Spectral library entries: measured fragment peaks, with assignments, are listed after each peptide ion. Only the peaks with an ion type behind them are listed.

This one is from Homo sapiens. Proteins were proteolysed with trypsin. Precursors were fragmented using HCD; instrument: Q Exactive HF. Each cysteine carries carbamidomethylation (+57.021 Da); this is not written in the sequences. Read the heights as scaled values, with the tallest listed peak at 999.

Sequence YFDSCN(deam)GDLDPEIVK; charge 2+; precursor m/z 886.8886
(120.081, 263)[imm(F)] (129.102, 143)[y1-H2O] (130.086, 96)[y1-NH3] (133.043, 54)[imm(C(cam))] (136.076, 739)[imm(Y)] (147.113, 170)[y1] (199.108, 101)[internal PE-CO] (203.066, 58)[internal DS]
(227.103, 108)[internal PE] (246.181, 165)[y2] (248.070, 40)[internal SC] (263.102, 57)[internal FD] (276.065, 40)[internal CN(deam)] (283.144, 734)[a2] (311.139, 205)[b2] (340.187, 126)[internal PEI]
(342.129, 34)[internal DPE] (345.087, 57)[internal DSC-H2O] (350.135, 29)[internal FDS] (359.265, 89)[y3] (363.096, 50)[internal DSC] (426.166, 202)[b3] (439.256, 79)[internal PEIV] (448.113, 35)[internal CN(deam)GD]
(455.213, 42)[internal LDPE] (478.125, 35)[internal DSCN(deam)] (495.188, 31)[b4-H2O] (513.197, 46)[b4] (567.351, 22)[y5-H2O] (585.360, 999)[y5] (673.227, 25)[b5] (700.388, 115)[y6]
(788.255, 25)[b6] (813.471, 127)[y7] (928.502, 47)[y8] (960.301, 24)[b8] (985.520, 203)[y9] (1100.546, 171)[y10] (1188.414, 39)[b10] (1260.575, 87)[y11]
(1347.608, 132)[y12] (1462.635, 170)[y13]
ID confidence: 99%